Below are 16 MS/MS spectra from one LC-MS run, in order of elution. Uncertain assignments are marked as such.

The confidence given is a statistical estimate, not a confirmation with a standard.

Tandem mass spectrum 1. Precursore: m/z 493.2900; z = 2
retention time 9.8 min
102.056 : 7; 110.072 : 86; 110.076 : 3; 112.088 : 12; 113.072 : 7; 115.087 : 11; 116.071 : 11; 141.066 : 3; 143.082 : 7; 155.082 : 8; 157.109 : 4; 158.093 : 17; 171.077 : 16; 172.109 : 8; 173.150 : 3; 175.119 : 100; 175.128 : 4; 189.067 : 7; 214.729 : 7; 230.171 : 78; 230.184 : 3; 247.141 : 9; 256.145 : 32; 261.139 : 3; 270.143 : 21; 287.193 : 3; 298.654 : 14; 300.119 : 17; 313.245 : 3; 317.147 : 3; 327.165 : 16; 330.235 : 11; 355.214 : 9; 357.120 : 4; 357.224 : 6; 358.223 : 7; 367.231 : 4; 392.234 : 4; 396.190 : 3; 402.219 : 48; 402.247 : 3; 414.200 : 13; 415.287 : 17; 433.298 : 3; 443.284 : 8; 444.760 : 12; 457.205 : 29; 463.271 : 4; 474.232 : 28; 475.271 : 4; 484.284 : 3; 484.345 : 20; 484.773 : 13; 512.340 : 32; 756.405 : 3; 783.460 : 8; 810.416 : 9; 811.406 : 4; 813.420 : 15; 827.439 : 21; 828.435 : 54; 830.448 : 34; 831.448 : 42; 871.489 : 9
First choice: unidentified

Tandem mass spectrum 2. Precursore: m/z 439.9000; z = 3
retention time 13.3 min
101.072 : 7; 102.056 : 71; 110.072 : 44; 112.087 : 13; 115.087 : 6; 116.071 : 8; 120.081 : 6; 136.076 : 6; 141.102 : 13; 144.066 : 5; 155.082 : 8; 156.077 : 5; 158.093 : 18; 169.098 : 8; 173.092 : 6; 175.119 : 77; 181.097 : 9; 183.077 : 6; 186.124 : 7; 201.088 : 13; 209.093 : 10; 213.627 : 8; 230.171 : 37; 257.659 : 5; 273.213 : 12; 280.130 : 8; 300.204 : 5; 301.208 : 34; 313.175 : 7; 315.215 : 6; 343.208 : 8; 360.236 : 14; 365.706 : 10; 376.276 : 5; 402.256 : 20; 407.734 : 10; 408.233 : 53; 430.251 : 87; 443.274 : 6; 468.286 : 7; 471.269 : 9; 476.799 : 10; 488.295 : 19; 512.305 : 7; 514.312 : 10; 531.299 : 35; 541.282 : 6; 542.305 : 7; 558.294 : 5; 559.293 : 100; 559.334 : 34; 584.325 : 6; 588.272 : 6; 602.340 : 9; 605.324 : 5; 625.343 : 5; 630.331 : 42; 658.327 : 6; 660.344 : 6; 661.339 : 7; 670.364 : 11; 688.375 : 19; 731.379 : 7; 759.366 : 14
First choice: none found

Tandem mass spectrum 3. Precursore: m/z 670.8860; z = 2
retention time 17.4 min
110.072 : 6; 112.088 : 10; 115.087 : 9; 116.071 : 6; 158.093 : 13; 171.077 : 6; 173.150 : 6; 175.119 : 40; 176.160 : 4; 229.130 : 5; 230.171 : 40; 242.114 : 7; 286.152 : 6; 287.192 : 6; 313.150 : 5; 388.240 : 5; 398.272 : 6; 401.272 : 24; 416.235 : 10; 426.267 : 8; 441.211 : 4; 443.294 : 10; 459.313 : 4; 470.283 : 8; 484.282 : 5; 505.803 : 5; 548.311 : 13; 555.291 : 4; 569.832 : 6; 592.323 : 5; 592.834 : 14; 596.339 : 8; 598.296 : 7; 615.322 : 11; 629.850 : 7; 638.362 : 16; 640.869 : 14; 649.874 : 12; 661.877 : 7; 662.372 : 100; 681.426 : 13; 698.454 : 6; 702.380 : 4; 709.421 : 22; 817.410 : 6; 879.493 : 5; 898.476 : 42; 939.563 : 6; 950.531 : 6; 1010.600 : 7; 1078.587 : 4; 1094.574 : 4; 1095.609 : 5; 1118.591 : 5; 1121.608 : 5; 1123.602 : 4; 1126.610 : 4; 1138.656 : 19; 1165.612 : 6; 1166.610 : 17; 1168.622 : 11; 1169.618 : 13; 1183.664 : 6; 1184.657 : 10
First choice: not identified

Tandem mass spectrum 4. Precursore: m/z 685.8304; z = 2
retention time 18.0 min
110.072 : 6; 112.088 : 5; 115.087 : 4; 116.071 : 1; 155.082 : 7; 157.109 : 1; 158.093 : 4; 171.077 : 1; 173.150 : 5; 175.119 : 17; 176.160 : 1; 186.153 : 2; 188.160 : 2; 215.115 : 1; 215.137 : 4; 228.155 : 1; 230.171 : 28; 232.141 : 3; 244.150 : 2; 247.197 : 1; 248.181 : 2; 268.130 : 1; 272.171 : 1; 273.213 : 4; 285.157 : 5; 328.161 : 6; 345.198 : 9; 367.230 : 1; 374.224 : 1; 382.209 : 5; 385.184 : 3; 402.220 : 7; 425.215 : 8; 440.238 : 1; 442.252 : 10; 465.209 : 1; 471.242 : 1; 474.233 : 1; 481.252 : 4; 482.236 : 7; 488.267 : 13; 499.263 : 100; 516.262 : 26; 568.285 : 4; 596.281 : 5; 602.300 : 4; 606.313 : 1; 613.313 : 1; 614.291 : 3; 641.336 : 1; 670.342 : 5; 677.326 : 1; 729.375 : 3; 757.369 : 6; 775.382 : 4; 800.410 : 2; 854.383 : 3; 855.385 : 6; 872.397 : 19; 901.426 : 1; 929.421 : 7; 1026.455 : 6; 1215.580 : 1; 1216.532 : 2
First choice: unidentified

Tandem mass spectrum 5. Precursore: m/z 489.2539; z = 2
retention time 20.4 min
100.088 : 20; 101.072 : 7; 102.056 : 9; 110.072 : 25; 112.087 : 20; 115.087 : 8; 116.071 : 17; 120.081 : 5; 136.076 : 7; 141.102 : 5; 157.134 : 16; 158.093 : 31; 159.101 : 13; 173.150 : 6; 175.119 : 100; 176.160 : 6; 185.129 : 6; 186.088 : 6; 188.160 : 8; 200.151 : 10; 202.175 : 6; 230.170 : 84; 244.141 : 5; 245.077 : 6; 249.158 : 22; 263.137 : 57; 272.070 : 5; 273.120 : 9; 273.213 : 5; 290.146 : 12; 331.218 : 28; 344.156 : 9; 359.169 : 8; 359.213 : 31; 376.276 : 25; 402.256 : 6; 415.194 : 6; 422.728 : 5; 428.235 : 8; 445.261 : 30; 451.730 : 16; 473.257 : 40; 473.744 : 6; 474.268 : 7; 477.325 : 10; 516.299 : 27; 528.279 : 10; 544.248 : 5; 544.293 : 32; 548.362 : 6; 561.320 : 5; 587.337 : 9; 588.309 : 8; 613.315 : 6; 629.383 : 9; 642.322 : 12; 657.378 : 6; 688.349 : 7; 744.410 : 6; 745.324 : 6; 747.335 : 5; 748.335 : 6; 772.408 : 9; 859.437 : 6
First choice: unidentified

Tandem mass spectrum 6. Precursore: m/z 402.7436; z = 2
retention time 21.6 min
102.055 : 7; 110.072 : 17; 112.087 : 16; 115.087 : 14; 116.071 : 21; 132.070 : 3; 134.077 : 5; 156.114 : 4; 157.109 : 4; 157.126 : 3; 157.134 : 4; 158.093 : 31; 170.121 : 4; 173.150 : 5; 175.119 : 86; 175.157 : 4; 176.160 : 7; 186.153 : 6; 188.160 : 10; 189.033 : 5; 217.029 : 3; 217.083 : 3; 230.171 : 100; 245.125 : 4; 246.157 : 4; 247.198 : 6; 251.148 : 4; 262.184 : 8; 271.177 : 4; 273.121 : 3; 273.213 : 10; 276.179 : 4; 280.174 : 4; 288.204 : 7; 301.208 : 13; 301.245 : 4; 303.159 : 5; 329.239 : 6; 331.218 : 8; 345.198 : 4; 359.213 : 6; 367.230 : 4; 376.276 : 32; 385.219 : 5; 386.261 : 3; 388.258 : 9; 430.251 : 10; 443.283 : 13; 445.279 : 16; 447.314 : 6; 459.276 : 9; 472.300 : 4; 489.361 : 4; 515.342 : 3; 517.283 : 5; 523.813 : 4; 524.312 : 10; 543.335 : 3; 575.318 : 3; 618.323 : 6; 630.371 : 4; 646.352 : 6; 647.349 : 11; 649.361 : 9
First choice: unassigned

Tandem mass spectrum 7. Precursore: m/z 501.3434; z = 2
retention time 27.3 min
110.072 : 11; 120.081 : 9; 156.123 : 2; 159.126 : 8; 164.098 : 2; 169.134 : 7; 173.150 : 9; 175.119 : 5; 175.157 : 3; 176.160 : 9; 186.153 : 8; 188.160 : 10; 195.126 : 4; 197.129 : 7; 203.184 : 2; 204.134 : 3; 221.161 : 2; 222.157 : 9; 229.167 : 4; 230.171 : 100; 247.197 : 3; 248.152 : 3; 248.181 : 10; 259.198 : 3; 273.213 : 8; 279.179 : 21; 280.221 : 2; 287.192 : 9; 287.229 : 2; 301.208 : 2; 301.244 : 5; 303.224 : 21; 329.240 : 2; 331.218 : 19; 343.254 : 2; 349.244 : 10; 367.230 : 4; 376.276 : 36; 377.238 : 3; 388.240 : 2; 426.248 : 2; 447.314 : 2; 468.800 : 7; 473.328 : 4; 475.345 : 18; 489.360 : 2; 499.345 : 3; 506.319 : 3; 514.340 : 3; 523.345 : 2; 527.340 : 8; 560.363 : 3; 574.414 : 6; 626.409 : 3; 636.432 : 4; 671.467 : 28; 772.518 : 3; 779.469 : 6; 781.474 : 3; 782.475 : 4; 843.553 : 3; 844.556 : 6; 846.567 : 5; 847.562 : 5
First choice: unidentified

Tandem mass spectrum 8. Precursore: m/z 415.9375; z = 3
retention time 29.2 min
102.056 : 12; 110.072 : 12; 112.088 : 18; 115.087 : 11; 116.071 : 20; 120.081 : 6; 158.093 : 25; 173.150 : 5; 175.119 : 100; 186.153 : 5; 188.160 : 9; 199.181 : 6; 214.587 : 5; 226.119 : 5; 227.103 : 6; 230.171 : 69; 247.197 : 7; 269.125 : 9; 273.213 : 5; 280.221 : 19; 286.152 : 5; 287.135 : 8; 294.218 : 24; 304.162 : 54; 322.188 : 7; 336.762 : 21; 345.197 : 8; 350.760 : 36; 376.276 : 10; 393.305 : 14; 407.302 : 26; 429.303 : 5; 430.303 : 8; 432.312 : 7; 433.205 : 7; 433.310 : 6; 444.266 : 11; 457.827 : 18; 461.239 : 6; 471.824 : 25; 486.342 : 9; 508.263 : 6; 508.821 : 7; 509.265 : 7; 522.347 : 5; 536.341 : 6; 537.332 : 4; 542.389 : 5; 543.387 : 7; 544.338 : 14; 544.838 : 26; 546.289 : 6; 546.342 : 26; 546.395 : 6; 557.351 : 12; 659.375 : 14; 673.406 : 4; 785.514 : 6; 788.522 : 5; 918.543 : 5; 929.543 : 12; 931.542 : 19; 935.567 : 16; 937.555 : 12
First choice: unknown

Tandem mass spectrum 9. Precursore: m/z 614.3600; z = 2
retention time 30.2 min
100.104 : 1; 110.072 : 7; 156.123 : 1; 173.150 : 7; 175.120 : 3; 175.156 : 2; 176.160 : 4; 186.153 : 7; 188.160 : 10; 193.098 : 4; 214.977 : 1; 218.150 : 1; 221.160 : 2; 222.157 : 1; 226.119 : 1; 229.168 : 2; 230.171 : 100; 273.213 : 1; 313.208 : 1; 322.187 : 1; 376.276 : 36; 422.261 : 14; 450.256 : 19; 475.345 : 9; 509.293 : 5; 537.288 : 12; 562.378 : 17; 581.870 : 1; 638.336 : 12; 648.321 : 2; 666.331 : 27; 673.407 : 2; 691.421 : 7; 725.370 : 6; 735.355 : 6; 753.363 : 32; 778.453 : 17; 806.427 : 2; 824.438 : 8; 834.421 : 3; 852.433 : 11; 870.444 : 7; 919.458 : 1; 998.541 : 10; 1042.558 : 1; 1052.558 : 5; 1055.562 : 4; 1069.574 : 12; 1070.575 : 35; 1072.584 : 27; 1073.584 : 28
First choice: (tmt)-GYSESVK(tmt) (35%)
Ions assigned:
100.104 : 1 (?); 110.072 : 7 (?); 156.123 : 1 (?); 173.150 : 7 (?); 175.120 : 3 (?); 175.156 : 2 (?); 176.160 : 4 (?); 186.153 : 7 (?); 188.160 : 10 (?); 193.098 : 4 (?); 214.977 : 1 (?); 218.150 : 1 (?); 221.160 : 2 (?); 222.157 : 1 (?); 226.119 : 1 (?); 229.168 : 2 (?); 230.171 : 100 (whole tag); 273.213 : 1 (?); 313.208 : 1 (?); 322.187 : 1 (?); 376.276 : 36 (y1); 422.261 : 14 (a2); 450.256 : 19 (b2); 475.345 : 9 (y2); 509.293 : 5 (a3); 537.288 : 12 (b3); 562.378 : 17 (y3); 581.870 : 1 (?); 638.336 : 12 (a4); 648.321 : 2 (b4-H2O); 666.331 : 27 (b4); 673.407 : 2 (y4-H2O); 691.421 : 7 (y4); 725.370 : 6 (a5); 735.355 : 6 (b5-H2O); 753.363 : 32 (b5); 778.453 : 17 (y5); 806.427 : 2 (?); 824.438 : 8 (a6); 834.421 : 3 (b6-H2O); 852.433 : 11 (b6); 870.444 : 7 (?); 919.458 : 1 (?); 998.541 : 10 (?); 1042.558 : 1 (?); 1052.558 : 5 (?); 1055.562 : 4 (?); 1069.574 : 12 (?); 1070.575 : 35 (?); 1072.584 : 27 (?); 1073.584 : 28 (?)

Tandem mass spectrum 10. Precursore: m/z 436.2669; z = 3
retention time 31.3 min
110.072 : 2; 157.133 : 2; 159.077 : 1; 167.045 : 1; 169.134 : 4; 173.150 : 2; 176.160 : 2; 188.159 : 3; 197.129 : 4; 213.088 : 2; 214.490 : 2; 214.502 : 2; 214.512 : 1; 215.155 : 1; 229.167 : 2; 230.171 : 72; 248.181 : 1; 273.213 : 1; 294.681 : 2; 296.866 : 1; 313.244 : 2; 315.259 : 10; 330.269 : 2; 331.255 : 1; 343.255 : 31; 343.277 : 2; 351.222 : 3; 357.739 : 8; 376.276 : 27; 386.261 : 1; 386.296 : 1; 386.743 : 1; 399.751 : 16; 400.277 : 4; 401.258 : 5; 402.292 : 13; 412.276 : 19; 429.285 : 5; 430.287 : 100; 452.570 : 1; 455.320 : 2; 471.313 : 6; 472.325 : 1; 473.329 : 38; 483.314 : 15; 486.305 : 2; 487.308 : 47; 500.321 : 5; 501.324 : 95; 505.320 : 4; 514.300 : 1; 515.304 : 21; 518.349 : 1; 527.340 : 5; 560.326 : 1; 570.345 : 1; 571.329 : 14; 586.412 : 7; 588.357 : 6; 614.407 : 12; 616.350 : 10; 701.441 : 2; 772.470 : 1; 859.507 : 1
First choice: no reliable match

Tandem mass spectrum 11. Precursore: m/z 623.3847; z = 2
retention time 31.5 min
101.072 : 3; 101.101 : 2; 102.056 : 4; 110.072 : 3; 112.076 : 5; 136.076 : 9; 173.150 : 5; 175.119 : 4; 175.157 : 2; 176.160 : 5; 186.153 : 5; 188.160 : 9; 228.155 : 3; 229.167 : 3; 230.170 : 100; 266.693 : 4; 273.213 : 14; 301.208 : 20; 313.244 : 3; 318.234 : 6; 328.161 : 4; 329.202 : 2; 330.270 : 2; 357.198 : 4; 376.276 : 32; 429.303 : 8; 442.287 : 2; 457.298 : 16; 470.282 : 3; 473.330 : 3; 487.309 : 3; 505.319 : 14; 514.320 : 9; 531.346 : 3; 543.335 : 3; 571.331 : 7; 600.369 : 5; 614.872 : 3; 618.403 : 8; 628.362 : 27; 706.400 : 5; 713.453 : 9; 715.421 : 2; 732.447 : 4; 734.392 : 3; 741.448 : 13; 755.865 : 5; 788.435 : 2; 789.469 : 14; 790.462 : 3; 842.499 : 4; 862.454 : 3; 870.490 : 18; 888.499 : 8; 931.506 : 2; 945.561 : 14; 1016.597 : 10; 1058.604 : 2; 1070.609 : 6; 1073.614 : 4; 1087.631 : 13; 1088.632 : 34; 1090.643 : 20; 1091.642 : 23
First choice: (tmt)-ANIVNEK(tmt) (35%); or (tmt)-LNGLENK(tmt) (10%); or (tmt)-ARGQVEK(tmt) (5%)
Different peptides fit this precursor.
Ions assigned (first sequence):
101.072 : 3 (?); 101.101 : 2 (?); 102.056 : 4 (E immonium); 110.072 : 3 (?); 112.076 : 5 (?); 136.076 : 9 (?); 173.150 : 5 (?); 175.119 : 4 (?); 175.157 : 2 (?); 176.160 : 5 (?); 186.153 : 5 (?); 188.160 : 9 (?); 228.155 : 3 (?); 229.167 : 3 (?); 230.170 : 100 (whole tag); 266.693 : 4 (?); 273.213 : 14 (a1); 301.208 : 20 (b1); 313.244 : 3 (?); 318.234 : 6 (?); 328.161 : 4 (?); 329.202 : 2 (?); 330.270 : 2 (?); 357.198 : 4 (?); 376.276 : 32 (y1); 429.303 : 8 (?); 442.287 : 2 (?); 457.298 : 16 (?); 470.282 : 3 (?); 473.330 : 3 (?); 487.309 : 3 (y2-H2O); 505.319 : 14 (y2); 514.320 : 9 (?); 531.346 : 3 (?); 543.335 : 3 (?); 571.331 : 7 (?); 600.369 : 5 (?); 614.872 : 3 (precursor-NH3++); 618.403 : 8 (?); 628.362 : 27 (?); 706.400 : 5 (?); 713.453 : 9 (a5); 715.421 : 2 (?); 732.447 : 4 (?); 734.392 : 3 (?); 741.448 : 13 (b5); 755.865 : 5 (?); 788.435 : 2 (?); 789.469 : 14 (?); 790.462 : 3 (?); 842.499 : 4 (a6); 862.454 : 3 (?); 870.490 : 18 (b6); 888.499 : 8 (?); 931.506 : 2 (?); 945.561 : 14 (y6); 1016.597 : 10 (?); 1058.604 : 2 (?); 1070.609 : 6 (?); 1073.614 : 4 (?); 1087.631 : 13 (?); 1088.632 : 34 (?); 1090.643 : 20 (?); 1091.642 : 23 (?)

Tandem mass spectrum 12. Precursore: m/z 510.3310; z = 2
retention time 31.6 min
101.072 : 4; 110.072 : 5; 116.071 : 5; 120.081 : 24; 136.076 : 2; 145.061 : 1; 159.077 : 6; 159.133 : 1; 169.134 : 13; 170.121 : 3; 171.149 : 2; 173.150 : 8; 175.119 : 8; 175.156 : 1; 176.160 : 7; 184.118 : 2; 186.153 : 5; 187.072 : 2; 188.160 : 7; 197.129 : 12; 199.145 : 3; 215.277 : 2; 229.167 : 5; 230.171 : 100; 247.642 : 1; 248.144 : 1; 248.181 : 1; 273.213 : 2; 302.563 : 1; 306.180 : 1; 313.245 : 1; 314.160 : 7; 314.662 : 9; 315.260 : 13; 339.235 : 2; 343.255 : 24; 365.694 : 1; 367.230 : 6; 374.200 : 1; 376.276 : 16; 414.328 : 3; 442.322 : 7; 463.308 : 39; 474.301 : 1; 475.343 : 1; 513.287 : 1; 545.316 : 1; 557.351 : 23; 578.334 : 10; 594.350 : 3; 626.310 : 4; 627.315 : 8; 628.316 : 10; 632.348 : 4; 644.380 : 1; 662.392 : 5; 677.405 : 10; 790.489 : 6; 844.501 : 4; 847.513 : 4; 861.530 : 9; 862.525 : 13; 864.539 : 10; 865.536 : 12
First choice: none found

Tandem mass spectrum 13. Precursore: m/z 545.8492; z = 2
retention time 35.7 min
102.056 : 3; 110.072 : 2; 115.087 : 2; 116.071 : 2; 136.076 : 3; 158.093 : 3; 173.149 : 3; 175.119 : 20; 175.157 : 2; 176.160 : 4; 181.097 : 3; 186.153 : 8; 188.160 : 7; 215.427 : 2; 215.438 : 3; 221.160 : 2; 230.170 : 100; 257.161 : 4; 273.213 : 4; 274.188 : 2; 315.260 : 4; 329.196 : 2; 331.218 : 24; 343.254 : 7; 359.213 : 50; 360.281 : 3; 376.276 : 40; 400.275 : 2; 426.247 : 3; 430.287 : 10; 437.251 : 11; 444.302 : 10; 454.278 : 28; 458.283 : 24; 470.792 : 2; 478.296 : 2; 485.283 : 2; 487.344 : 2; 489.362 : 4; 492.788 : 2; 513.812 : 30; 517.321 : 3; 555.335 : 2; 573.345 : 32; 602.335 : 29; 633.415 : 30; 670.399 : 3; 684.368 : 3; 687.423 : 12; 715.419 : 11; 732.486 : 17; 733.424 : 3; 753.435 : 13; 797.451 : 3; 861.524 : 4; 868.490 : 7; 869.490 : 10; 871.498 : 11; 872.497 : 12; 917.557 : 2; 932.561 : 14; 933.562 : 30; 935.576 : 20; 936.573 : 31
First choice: no peptide assigned

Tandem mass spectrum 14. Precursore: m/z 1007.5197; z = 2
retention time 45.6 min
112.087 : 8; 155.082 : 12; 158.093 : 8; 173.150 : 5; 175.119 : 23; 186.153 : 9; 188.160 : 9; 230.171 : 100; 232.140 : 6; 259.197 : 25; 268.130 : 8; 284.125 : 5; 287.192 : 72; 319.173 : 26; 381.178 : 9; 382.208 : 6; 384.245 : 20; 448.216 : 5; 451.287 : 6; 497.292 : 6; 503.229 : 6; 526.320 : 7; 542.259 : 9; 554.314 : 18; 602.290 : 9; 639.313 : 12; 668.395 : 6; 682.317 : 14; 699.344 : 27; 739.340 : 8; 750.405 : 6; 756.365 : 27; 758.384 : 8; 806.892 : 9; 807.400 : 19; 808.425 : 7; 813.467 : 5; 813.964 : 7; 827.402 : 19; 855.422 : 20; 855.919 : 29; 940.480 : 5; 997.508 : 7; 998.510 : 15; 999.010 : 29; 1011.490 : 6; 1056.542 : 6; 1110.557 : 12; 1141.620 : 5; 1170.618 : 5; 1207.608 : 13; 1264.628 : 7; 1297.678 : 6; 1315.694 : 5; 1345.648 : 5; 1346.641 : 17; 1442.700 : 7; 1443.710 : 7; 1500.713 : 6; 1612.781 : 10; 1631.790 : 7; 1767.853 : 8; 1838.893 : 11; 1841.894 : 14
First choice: (tmt)-GPPGPMGPPGLAGPPGESGR (90%)
Chemical formula: C85[13C]4H141N24[15N]O26S
Protein's organism: Mus musculus
Order taken from the database: P3-P9, P15-G16
Ions assigned:
112.087 : 8 (R-NH3 immonium); 155.082 : 12 (int PG); 158.093 : 8 (y1-NH3); 173.150 : 5 (?); 175.119 : 23 (y1); 186.153 : 9 (?); 188.160 : 9 (?); 230.171 : 100 (whole tag); 232.140 : 6 (y2); 259.197 : 25 (a1); 268.130 : 8 (?); 284.125 : 5 (int PGE); 287.192 : 72 (b1); 319.173 : 26 (y3); 381.178 : 9 (int PPGE); 382.208 : 6 (?); 384.245 : 20 (b2); 448.216 : 5 (y4); 451.287 : 6 (?); 497.292 : 6 (?); 503.229 : 6 (?); 526.320 : 7 (?); 542.259 : 9 (?); 554.314 : 18 (?); 602.290 : 9 (y6); 639.313 : 12 (?); 668.395 : 6 (?); 682.317 : 14 (y7-NH3); 699.344 : 27 (y7); 739.340 : 8 (y8-NH3); 750.405 : 6 (?); 756.365 : 27 (y8); 758.384 : 8 (?); 806.892 : 9 (y18-H2O++); 807.400 : 19 (?); 808.425 : 7 (?); 813.467 : 5 (?); 813.964 : 7 (?); 827.402 : 19 (y9); 855.422 : 20 (y19-H2O++); 855.919 : 29 (y19-NH3++); 940.480 : 5 (y10); 997.508 : 7 (y11); 998.510 : 15 (precursor-H2O++); 999.010 : 29 (precursor-NH3++); 1011.490 : 6 (?); 1056.542 : 6 (b10-H2O); 1110.557 : 12 (?); 1141.620 : 5 (?); 1170.618 : 5 (?); 1207.608 : 13 (?); 1264.628 : 7 (?); 1297.678 : 6 (?); 1315.694 : 5 (b13); 1345.648 : 5 (?); 1346.641 : 17 (?); 1442.700 : 7 (?); 1443.710 : 7 (?); 1500.713 : 6 (?); 1612.781 : 10 (y18-H2O); 1631.790 : 7 (?); 1767.853 : 8 (?); 1838.893 : 11 (?); 1841.894 : 14 (?)

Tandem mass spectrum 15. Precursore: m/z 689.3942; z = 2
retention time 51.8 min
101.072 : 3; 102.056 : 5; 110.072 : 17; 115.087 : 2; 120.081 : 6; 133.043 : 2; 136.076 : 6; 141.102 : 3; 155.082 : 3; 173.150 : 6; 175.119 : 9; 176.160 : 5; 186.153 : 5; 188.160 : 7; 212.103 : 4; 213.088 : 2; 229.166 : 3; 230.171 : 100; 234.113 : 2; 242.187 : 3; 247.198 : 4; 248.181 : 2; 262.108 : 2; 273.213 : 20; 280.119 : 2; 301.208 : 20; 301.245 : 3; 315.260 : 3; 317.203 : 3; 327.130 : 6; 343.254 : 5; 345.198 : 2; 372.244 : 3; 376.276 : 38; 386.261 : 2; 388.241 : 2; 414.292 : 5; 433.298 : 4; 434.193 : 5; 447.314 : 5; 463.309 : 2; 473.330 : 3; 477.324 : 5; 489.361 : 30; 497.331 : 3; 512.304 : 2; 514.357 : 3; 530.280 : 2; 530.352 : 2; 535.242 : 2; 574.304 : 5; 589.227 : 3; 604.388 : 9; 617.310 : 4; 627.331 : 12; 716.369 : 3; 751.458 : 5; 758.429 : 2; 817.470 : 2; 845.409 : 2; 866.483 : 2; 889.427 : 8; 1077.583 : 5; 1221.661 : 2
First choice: unidentified

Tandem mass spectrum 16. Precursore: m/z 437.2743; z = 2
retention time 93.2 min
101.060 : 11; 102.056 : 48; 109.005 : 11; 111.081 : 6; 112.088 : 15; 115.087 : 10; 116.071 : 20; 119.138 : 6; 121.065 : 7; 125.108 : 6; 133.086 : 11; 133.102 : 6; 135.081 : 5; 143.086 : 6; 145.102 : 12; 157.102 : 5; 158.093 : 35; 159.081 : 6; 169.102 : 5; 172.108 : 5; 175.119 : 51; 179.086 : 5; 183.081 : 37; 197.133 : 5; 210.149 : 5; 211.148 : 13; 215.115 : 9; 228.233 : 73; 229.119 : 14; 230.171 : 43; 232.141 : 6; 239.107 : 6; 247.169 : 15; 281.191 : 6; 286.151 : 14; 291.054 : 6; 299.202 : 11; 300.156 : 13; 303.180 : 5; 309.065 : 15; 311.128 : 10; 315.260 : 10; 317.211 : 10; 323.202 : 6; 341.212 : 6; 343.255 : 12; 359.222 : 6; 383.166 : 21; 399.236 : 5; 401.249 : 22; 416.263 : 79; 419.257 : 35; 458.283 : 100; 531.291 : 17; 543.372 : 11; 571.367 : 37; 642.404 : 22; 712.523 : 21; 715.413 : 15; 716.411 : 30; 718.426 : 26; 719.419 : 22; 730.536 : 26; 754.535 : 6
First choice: unidentified

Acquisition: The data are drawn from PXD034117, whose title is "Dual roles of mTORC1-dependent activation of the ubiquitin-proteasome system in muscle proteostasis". In terms of species, the sample is from Mus musculus. Sample details: material: skeletal muscle. Proteins were digested with trypsin. Mass spectrometer: Q Exactive HF.